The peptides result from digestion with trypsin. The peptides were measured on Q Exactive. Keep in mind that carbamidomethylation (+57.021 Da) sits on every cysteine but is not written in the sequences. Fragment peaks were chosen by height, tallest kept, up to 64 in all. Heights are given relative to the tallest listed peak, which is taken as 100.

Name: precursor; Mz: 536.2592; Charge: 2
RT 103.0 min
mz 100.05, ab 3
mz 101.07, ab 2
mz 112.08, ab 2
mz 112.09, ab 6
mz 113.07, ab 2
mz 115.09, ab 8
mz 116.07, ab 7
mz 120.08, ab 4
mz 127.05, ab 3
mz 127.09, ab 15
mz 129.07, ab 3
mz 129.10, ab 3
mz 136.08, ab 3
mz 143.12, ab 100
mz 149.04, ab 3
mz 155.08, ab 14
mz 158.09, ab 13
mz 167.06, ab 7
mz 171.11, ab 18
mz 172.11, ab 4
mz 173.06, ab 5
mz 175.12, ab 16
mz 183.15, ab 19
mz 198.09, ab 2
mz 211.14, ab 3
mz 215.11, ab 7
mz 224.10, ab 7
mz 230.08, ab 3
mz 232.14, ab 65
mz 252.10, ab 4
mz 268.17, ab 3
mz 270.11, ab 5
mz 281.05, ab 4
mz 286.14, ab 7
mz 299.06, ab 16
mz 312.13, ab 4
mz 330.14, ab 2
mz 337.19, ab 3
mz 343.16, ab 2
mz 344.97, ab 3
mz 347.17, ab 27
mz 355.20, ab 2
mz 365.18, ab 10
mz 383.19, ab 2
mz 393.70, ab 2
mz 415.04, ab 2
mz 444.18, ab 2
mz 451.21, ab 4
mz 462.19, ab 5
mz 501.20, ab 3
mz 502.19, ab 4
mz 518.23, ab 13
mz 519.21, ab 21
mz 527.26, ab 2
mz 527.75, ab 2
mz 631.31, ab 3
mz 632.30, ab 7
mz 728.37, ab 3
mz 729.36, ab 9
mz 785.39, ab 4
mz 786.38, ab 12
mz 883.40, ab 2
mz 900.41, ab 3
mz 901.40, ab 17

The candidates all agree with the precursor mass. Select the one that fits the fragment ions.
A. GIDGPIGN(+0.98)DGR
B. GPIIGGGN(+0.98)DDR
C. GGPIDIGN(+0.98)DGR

GIDGPIGN(+0.98)DGR, option A. The b and y ions that match come to 15 for A, 3 for B and 6 for C.

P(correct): 99%
Fragment annotation:
* 143.12 = a2
* 232.14 = y2
* 347.17 = y3
* 519.21 = y5
* 183.15 = PI-CO internal
* 171.11 = b2
* 901.40 = y9
* 175.12 = y1
* 127.09 = GP-CO internal
* 155.08 = GP internal
* 158.09 = y1-NH3
* 786.38 = y8
* 365.18 = y7++
* 729.36 = y7
* 632.30 = y6
* 215.11 = y2-NH3
* 286.14 = b3
* 112.09 = imm. R-NH3
* 270.11 = DGP internal
* 462.19 = y4
* 173.06 = DG internal
* 502.19 = y5-NH3
* 451.21 = y9++
* 268.17 = GPI internal
* 211.14 = PI internal
* 501.20 = y5-H2O
* 330.14 = y3-NH3
* 383.19 = IDGP internal
* 343.16 = b4
* 883.40 = y9-H2O
* 393.70 = y8++
* 527.26 = p-H2O++
* 444.18 = y4-H2O